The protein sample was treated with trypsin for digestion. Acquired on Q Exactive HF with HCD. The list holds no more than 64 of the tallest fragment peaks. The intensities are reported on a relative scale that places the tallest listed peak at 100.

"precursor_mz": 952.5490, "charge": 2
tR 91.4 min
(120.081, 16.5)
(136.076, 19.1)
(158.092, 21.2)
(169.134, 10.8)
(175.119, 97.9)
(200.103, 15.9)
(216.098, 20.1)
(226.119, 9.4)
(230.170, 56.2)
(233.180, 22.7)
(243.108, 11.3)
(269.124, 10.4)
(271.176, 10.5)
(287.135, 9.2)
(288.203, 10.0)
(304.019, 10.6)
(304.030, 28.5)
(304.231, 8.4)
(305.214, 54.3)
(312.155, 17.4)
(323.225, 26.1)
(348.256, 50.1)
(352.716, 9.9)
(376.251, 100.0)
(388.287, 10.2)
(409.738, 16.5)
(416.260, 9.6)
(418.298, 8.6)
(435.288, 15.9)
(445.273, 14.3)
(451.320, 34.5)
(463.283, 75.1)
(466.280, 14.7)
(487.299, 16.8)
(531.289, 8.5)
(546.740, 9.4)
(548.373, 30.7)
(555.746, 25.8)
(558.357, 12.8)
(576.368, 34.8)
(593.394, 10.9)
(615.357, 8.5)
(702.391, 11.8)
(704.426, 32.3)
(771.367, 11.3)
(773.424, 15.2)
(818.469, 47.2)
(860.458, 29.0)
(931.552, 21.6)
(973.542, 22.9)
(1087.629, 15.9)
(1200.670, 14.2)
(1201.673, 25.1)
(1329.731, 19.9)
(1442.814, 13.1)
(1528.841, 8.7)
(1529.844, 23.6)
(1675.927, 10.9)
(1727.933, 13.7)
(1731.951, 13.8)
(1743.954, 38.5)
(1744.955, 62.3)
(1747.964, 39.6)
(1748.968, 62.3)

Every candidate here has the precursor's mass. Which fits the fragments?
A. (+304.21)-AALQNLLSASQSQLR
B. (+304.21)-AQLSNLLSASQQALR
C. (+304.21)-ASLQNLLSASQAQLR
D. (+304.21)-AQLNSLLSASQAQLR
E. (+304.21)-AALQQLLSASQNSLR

Select C ((+304.21)-ASLQNLLSASQAQLR).

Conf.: 99%
Peak labels: 158.092: y_1-17 | 175.119: y_1 | 200.103: int. QA | 216.098: int. SQ | 243.108: int. QN | 269.124: int. ASQ-18 | 271.176: y_2-17 | 287.135: int. ASQ | 288.203: y_2 | 305.214: whole tag | 348.256: a_1 | 376.251: b_1 | 416.260: y_3 | 435.288: a_2 | 445.273: b_2-18 | 463.283: b_2 | 487.299: y_4 | 548.373: a_3 | 558.357: b_3-18 | 576.368: b_3 | 615.357: y_5 | 702.391: y_6 | 704.426: b_4 | 773.424: y_7 | 818.469: b_5 | 860.458: y_8 | 931.552: b_6 | 973.542: y_9 | 1200.670: y_11 | 1528.841: y_14